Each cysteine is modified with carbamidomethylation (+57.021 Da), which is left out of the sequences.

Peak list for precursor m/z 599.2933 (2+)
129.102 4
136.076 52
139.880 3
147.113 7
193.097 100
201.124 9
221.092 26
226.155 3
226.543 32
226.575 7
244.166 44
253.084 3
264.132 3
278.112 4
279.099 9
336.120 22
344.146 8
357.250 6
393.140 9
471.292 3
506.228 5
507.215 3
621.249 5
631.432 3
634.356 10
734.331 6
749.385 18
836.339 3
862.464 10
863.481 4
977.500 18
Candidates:
1. GYDLDYNLPK, 99%
PTMs: none | Precursor mass error: +0.6 ppm | Intensity explained: 82% | Protein match: Probable glycine dehydrogenase (decarboxylating) subunit 2 (gcvPB, A0A1M7SHY2) | Protein's organism: Fervidobacterium gondwanense | Precursor neutral mass: 1196.572 Da | Residues whose order the peaks leave open: G1-Y2
Interpreted peaks: 147.113 is y1, 244.166 is y2, 357.250 is y3, 471.292 is y4, 634.356 is y5, 749.385 is y6, 862.464 is y7, 977.500 is y8, 221.092 is b2, 336.120 is b3, 129.102 is y1-18, 226.155 is y2-18, 193.097 is a2, 278.112 is internal-YN, 279.099 is internal-YD, 344.146 is internal-DLD, 393.140 is internal-DYN, 506.228 is internal-LDYN, 136.076 is Y immonium

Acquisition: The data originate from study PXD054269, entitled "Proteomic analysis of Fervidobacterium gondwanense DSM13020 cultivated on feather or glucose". The biological source of the sample is Fervidobacterium gondwanense DSM 13020. Conditions of this sample: strain: DSM 13020; genome: CP126501. Digestion protease: trypsin. For these measurements the instrument was Orbitrap Exploris 480.